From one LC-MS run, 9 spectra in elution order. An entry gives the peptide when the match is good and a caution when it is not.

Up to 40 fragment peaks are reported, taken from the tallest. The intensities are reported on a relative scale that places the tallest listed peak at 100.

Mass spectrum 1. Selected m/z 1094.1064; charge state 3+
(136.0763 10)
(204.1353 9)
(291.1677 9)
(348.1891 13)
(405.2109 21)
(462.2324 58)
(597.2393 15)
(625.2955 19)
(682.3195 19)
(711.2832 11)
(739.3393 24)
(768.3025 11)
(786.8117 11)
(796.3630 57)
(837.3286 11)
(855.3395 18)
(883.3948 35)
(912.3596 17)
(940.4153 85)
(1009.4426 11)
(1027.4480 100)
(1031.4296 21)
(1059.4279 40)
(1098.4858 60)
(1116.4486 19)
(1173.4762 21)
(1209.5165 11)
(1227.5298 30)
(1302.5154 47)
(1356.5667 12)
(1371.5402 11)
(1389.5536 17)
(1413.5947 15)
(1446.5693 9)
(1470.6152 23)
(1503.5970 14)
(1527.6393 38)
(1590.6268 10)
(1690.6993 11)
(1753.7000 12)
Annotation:
204.1353,y2+ +GK
291.1677,y3+ +S
348.1891,y4+ +G
405.2109,y5+ +G
462.2324,y6+ +G
625.2955,y7+ +Y
682.3195,y8+ +G
739.3393,y9+ +G
796.3630,y10+ +G
883.3948,y11+ +S
940.4153,y12+ +G
1027.4480,y13+ +S
1098.4858,y14+ +A
1227.5298,y15+ +E
1356.5667,y16+ +E
1413.5947,y17+ +G
1470.6152,y18+ +G
1527.6393,y19+ +G
1690.6993,y20+ +Y
597.2393,b7+
711.2832,b9+ +GG
768.3025,b10+ +G
855.3395,b11+ +S
912.3596,b12+ +G
1059.4279,b13+ +F
1116.4486,b14+ +G
1173.4762,b15+ +G
1302.5154,b16+ +E
1389.5536,b17+ +S
1446.5693,b18+ +G
1503.5970,b19+ +G
1590.6268,b20+ +S
1753.7000,b21+ +Y
1009.4426,y13-H2O+
1209.5165,y15-H2O+
837.3286,b11-H2O+
1371.5402,b17-H2O+
786.8117,b20-H2O++
1031.4296,a13+
136.0763,immonium Y
Possible sequences: {"GGSGGSH(+57.02)GGGSGFGGESGGSYGGGEEASGSGGGYGGGSGK": 0.55, "(+57.02)-GGSGGSHGGGSGFGGESGGSYGGGEEASGSGGGYGGGSGK": 0.10, "other": 0.35}
The site of the modification is ambiguous.

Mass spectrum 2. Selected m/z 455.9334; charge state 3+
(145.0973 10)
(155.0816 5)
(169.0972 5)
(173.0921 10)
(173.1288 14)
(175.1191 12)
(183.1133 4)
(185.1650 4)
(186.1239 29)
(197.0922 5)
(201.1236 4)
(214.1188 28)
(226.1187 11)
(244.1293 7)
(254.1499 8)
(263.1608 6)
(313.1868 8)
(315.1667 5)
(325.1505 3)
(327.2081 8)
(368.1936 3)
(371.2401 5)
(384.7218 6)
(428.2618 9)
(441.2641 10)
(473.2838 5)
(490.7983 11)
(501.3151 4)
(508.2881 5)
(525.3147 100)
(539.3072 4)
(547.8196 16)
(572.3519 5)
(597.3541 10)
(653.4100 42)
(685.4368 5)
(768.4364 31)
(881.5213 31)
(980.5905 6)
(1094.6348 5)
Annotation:
175.1191,y1+ +R
371.2401,y3+ +PV
186.1239,y3++
428.2618,y4+ +G
525.3147,y5+ +P
263.1608,y5++
653.4100,y6+ +K
327.2081,y6++
768.4364,y7+ +D
384.7218,y7++
881.5213,y8+ +L
441.2641,y8++
980.5905,y9+ +V
490.7983,y9++
1094.6348,y10+ +N
547.8196,y10++
597.3541,y11++ +V
173.0921,b2+ +AT
508.2881,y5-NH3+
539.3072,y10-NH3++
155.0816,b2-H2O+
254.1499,b3-H2O+
368.1936,b4-H2O+
145.0973,a2+
173.1288,int(TV-CO)
183.1133,int(TV-H2O)
201.1236,int(TV)
214.1188,int(VN)
244.1293,int(DK)
313.1868,int(VNV)
315.1667,int(TVN)
Possible sequences: {"ATVNVLDKPGPVR": 0.99}
Formula: C60H104N18O18
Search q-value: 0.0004
Protein: Titin (Ttn, A2ASS6)
Peptide ends: one end was not made by the enzyme

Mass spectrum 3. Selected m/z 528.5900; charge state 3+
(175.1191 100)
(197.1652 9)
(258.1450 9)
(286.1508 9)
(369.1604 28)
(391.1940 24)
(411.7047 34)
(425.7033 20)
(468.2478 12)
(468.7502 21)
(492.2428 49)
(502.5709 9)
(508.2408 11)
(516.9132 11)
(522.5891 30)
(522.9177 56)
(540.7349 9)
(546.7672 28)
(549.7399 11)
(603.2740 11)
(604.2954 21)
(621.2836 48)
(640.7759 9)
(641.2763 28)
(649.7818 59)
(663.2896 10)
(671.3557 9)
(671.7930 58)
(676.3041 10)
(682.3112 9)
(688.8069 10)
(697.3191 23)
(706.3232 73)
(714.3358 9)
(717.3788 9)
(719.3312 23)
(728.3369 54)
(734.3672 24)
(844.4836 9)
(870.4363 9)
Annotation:
175.1191,y1+ +R
391.1940,y3+ +SE
492.2428,y4+ +T
621.2836,y5+ +E
734.3672,y6+ +I
671.7930,y11++
728.3369,y12++ +L
369.1604,b6++
425.7033,b7++ +L
546.7672,b9++ +IE
286.1508,y2-H2O+
603.2740,y5-H2O+
719.3312,y12-H2O++
522.5891,precursor-H2O+++
522.9177,precursor-NH3+++
Possible sequences: {"KLAEQELIETSER with a calcium ion in place of two protons (+37.947 Da); the site is not settled": 0.90}

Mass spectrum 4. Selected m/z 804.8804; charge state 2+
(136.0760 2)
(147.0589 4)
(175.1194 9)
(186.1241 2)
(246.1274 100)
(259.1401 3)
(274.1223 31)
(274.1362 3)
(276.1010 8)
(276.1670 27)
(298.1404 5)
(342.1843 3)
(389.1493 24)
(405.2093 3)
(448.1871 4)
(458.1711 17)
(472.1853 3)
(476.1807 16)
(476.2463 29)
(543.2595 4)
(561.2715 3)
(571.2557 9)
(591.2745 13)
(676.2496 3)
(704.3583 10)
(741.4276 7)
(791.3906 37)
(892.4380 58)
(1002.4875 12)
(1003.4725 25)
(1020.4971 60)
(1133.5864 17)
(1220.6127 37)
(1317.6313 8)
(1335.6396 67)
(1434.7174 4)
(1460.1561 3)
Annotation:
175.1194,y1+ +R
276.1670,y2+ +T
405.2093,y3+ +E
476.2463,y4+ +A
591.2745,y5+ +D
704.3583,y6+ +L
791.3906,y7+ +S
892.4380,y8+ +T
1020.4971,y9+ +Q
1133.5864,y10+ +L
1220.6127,y11+ +S
1335.6396,y12+ +D
1434.7174,y13+ +V
274.1223,b2+ +(+43.01)-MV
389.1493,b3+ +D
476.1807,b4+ +S
259.1401,y2-NH3+
1002.4875,y9-H2O+
1003.4725,y9-NH3+
1317.6313,y12-H2O+
458.1711,b4-H2O+
571.2557,b5-H2O+
147.0589,a1+
246.1274,a2+
448.1871,a4+
Possible sequences: {"(+43.01)-MVDSLQTSLDAETR": 0.85, "other": 0.15}
Formula: C64H109N19O27S
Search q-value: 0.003

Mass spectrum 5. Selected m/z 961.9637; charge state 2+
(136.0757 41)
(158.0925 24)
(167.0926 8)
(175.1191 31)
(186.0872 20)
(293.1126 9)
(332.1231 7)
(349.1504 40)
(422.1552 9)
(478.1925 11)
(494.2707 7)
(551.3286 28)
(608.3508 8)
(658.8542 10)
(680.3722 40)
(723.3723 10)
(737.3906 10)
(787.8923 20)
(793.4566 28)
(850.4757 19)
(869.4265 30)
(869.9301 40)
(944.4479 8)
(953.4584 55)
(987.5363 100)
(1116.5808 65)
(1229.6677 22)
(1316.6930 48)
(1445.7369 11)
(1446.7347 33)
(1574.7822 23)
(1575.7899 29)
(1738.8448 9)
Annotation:
175.1191,y1+ +R
551.3286,y4+ +TFK
680.3722,y5+ +E
793.4566,y6+ +L
987.5363,y7+ +H(+57.02)
494.2707,y7++
1116.5808,y8+ +E
1229.6677,y9+ +L
1316.6930,y10+ +S
658.8542,y10++
1445.7369,y11+ +E
723.3723,y11++
1574.7822,y12+ +E
787.8923,y12++
869.4265,y13++ +Y
186.0872,b2+ +NA
349.1504,b3+ +Y
478.1925,b4+ +E
332.1231,b3-NH3+
158.0925,a2+
953.4584,precursor-NH3++
293.1126,int(YE)
422.1552,int(YEE)
136.0757,immonium Y
869.9301,y13++ isotope
1575.7899,y12+ isotope
Possible sequences: {"NAYEESLEH(+57.02)LETFKR": 0.65, "NAYEESLEHLE(+57.02)TFKR": 0.05, "other": 0.30}
The site of the modification is ambiguous.

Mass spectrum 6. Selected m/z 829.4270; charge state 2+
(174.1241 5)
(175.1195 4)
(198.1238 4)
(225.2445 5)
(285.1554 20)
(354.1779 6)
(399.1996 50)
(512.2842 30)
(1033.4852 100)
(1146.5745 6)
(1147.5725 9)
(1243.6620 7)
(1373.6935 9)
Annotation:
175.1195,y1+ +R
1033.4852,y8+
1146.5745,y9+ +L
1373.6935,y11+ +NL
285.1554,b2+ +(+57.02)-VQ
399.1996,b3+ +N
512.2842,b4+ +L
Possible sequences: {"(+57.02)-VQNLLPGHEYQFR": 0.40, "other": 0.60}

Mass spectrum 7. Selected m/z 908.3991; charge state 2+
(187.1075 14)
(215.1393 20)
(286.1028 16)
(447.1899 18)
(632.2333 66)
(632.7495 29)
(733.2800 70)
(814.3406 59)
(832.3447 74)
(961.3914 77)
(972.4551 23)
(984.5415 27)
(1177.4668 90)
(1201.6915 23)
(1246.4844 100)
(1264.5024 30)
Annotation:
632.2333,b5+
733.2800,b6+ +T
832.3447,b7+ +V
961.3914,b8+ +E
1177.4668,b10+ +TD
1264.5024,b11+ +S
632.7495,b11++
814.3406,b7-H2O+
1246.4844,b11-H2O+
187.1075,int(SV)
Possible sequences: {"TDDHYTVETDSFSSVL": 0.90}
Formula: C78H114N18O32
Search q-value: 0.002
Protein: Titin (Ttn, A2ASS6)
Peptide ends: one end was not made by the enzyme

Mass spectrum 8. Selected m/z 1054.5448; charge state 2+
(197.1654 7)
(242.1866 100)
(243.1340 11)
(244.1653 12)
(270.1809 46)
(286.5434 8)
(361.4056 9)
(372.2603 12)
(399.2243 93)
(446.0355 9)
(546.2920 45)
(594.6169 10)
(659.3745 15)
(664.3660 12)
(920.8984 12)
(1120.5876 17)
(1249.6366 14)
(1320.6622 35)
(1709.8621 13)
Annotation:
244.1653,y2+ +PK
372.2603,y3+ +K
664.3660,y5+ +YE
1120.5876,y9+
1249.6366,y10+ +E
1320.6622,y11+ +A
1709.8621,y14+ +FLE
270.1809,b2+ +(+57.02)-VI
399.2243,b3+ +E
546.2920,b4+ +F
659.3745,b5+ +L
242.1866,a2+
243.1340,int(IE)
Possible sequences: {"(+57.02)-VIEFLEAEEVEVYEKPK": 0.75, "other": 0.25}

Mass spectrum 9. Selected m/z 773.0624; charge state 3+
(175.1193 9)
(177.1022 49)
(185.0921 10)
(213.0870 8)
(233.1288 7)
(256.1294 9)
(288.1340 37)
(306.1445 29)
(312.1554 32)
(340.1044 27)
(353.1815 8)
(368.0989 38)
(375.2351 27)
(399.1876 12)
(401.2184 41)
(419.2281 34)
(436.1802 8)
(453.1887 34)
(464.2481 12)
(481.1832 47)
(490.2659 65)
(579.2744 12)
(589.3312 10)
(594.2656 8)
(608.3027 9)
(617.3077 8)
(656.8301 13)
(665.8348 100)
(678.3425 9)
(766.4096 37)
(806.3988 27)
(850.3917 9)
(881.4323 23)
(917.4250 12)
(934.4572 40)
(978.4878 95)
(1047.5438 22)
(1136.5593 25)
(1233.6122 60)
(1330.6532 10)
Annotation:
175.1193,y1+ +R
375.2351,y3+ +VT
766.4096,y6+ +YID
881.4323,y7+ +D
978.4878,y8+ +P
1136.5593,y10+ +GT
1233.6122,y11+ +P
617.3077,y11++
1330.6532,y12+ +P
665.8348,y12++
306.1445,b2+ +(+57.02)-FT
419.2281,b3+ +L
490.2659,b4+ +A
589.3312,b5+ +V
608.3027,y11-H2O++
656.8301,y12-H2O++
288.1340,b2-H2O+
401.2184,b3-H2O+
177.1022,a1+
185.0921,int(SP)
213.0870,int(DP)
256.1294,int(PGT)
312.1554,int(PVD)
353.1815,int(PPGT)
399.1876,int(SPVD)
Possible sequences: {"(+57.02)-FTLAVSPVDPPGTPDYIDVTR": 0.70, "other": 0.30}

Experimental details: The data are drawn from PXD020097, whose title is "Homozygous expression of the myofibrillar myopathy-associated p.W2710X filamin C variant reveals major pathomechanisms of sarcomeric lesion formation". The sample originates from Mus musculus. The sample: material: soleus muscle fiber sarcoplasm, laser-microdissected; extract: tryptic digest. The digesting enzyme was trypsin. Instrument: Q Exactive.